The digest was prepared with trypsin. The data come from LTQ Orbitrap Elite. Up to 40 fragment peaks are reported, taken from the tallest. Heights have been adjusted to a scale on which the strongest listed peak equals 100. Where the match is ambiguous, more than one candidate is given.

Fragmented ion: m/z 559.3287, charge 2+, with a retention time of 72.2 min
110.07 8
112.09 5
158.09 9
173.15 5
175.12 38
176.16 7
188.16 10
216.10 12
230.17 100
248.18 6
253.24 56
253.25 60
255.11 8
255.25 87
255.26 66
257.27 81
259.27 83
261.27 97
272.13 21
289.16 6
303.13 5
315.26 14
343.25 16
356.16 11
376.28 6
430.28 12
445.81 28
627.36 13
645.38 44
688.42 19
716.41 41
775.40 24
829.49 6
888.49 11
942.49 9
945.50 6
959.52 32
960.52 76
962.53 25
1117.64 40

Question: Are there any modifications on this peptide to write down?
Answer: Yes. Mods: a TMT 6/10/11-plex tag on the N-terminus.

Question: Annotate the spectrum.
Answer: 112.09: Imm-R-NH3, 158.09: y(1)-NH3, 175.12: y(1), 230.17: cleaved tag, 272.13: y(2)-NH3, 289.16: y(2), 303.13: int. SQS, 315.26: a(1), 343.25: b(1), 430.28: b(2), 627.36: b(4)-H2O, 645.38: b(4), 688.42: a(5), 716.41: b(5), 775.40: y(7), 829.49: b(6)

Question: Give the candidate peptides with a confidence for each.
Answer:
* [TMT6plex]-LSQSAINR (confidence 0.99)

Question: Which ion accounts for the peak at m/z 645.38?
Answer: m/z 645.38 = b(4); the first 4 residues (LSQS), charge 1+.